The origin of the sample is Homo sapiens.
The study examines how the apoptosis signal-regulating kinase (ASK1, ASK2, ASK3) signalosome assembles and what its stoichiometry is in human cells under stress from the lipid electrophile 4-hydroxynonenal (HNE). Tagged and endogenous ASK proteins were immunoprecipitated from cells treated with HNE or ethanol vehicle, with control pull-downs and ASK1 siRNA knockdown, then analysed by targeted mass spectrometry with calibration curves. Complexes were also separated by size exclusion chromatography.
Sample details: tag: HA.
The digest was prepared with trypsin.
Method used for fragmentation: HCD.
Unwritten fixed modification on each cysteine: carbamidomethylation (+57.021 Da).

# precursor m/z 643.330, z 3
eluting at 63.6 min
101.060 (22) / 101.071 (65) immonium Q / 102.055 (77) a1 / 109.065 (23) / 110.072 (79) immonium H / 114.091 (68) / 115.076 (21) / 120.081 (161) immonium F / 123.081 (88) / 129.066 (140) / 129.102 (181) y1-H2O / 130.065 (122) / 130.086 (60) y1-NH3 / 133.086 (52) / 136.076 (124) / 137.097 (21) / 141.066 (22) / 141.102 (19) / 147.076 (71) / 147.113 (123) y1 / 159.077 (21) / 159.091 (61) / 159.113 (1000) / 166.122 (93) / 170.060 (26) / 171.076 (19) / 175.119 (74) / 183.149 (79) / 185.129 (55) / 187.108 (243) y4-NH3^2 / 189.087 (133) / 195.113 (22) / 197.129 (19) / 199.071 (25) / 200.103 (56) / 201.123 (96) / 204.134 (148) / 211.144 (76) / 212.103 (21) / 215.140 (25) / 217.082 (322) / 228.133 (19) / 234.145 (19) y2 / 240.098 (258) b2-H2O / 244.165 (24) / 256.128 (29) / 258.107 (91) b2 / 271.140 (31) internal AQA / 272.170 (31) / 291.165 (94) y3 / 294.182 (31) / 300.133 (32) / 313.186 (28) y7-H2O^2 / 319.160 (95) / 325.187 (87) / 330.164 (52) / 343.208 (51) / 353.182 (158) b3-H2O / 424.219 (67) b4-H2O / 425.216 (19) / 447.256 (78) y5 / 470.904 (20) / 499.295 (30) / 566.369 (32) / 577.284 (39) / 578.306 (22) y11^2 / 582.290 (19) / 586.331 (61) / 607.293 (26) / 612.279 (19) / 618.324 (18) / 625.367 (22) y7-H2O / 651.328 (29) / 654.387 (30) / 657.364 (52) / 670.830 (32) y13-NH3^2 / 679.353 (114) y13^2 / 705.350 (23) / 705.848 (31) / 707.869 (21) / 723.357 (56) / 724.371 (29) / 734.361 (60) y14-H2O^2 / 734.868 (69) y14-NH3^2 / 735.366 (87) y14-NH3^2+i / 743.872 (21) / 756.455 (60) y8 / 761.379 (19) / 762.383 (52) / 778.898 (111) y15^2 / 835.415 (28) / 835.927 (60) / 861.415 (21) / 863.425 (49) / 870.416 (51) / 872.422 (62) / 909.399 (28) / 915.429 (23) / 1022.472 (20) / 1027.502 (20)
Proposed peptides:
- EQLAQAMFDHIPVGVGSK at M+1 | 80%
- EQLAQ[+0.9840]AMFDHIPVGVGSK | 10%
From protein: RNA-splicing ligase RtcB homolog (RTCB, Q9Y3I0)
Position in protein: 141-158
Organism: Homo sapiens